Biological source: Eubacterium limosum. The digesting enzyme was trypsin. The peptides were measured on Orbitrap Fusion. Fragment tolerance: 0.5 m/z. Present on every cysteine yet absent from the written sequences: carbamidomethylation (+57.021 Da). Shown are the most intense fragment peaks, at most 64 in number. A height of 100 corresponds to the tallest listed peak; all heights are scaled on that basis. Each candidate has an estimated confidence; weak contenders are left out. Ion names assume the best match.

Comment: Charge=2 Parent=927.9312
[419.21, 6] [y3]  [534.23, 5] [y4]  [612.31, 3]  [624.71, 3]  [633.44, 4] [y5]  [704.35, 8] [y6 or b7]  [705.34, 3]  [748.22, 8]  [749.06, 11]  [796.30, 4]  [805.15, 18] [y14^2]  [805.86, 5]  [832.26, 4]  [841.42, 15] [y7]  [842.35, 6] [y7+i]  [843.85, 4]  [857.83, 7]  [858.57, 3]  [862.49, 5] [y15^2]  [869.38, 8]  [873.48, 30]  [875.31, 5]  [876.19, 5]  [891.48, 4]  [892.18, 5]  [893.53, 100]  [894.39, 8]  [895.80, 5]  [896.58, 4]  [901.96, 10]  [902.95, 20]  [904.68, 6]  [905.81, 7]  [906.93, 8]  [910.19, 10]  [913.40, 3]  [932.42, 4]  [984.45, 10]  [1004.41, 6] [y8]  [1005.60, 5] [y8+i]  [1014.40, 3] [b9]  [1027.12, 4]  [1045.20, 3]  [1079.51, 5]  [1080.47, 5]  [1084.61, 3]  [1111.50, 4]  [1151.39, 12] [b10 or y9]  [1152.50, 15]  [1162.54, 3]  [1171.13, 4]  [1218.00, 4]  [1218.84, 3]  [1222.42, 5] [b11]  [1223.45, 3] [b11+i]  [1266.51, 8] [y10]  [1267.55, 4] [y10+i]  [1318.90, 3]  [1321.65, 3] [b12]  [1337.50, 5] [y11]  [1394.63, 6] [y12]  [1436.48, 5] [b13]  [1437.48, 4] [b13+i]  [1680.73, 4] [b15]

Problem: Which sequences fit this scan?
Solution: MDITGADFYHAVDMIR
Certainty: confident

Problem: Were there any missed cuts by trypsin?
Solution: Zero.

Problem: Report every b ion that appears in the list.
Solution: b9, b11, b12, b13 and b15.

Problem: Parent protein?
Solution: Elongation factor G (fusA_2, A0A6N2Z4C4), residues 137 to 152 (not unique: other genes encoding it, 1).